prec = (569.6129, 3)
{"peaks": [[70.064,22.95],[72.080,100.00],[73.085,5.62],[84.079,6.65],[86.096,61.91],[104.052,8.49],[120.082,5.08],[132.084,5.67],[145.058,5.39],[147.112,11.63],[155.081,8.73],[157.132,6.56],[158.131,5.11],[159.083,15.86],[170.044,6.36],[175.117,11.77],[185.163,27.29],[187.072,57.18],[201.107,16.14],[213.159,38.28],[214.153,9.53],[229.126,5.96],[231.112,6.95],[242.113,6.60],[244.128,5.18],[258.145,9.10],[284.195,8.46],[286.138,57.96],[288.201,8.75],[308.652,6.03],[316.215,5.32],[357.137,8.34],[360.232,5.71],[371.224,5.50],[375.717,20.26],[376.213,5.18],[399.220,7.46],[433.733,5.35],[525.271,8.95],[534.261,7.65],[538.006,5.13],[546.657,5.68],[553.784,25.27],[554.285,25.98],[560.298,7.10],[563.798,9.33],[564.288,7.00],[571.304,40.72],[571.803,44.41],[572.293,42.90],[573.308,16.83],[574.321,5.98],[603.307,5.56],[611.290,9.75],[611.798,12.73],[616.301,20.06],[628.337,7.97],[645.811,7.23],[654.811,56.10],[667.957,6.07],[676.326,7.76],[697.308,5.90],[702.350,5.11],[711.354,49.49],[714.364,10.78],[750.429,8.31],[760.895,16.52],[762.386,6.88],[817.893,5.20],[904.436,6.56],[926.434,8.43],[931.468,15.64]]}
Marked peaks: 72.08 imm V | 86.10 imm L/I | 286.14 b(3) | 187.07 b(2) | 654.81 y(12)²⁺ | 711.35 y(13)²⁺ | 213.16 int VI | 185.16 int VI-CO | 554.29 y(10)²⁺ isotope | 553.78 y(10)²⁺ | 70.06 imm P | 375.72 y(6)²⁺ | 760.90 y(14)²⁺ | 175.12 y(1) | 611.29 y(11)²⁺ | 258.15 a(3) | 525.27 y(9)²⁺ | 288.20 y(2) | 155.08 int GP | 357.14 int SDGP | 750.43 y(6) | 399.22 b(4) | 645.81 y(12)-H2O²⁺ | 242.11 int GPS | 73.09 imm V isotope | 702.35 y(13)-H2O²⁺
Leading candidate: GEVISDGPSDPHDILR
Match probability: 99%
Theoretical neutral mass: 1705.8271 Da | Explained intensity: 58% | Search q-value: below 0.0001 | Protein match: DNA-directed RNA polymerase subunit beta' (rpoC, Q88QP1) | Neutral mass: 1705.817 Da | Residues the ladder does not order: G1-E2, P8-D10, P11-I14

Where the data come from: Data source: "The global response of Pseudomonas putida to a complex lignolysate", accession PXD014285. Taxon: Pseudomonas putida KT2440. The sample: strain: KT2440; material: cell pellet; time: 10 hours. Enzyme used for proteolysis: trypsin. Mass spectrometer used: 6550 iFunnel Q-TOF LC/MS.